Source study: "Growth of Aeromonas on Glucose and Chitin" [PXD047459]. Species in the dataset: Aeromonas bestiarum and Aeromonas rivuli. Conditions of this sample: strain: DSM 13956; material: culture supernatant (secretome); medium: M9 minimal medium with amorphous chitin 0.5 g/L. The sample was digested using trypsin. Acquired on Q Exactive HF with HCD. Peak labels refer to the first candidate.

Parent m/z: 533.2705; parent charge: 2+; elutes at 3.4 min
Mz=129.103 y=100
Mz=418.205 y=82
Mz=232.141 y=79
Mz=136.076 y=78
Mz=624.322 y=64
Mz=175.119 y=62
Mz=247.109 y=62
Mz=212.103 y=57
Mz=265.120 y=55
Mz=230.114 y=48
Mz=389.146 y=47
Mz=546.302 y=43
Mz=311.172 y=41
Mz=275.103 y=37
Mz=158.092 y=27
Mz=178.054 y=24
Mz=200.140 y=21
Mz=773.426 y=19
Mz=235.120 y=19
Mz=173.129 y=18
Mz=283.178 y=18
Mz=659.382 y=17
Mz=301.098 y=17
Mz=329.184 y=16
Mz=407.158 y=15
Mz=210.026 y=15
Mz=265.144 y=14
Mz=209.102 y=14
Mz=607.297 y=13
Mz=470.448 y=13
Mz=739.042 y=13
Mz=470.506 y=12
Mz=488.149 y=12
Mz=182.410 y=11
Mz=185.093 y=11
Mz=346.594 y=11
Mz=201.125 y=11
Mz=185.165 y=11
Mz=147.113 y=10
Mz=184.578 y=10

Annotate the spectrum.
175.119 (y1); 232.141 (y2); 418.205 (y4); 546.302 (y5); 659.382 (y6); 773.426 (y7); 407.158 (b3); 158.092 (y1-NH3); 265.144 (y5-NH3^2+); 275.103 (b2-H2O); 389.146 (b3-H2O); 265.120 (a2); 136.076 (Y immonium)

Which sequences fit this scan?
EYNLKGEGR
Conf.: firm, 99%

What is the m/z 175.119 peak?
m/z 175.119 corresponds to y1, i.e. the last residue (R), charge 1+.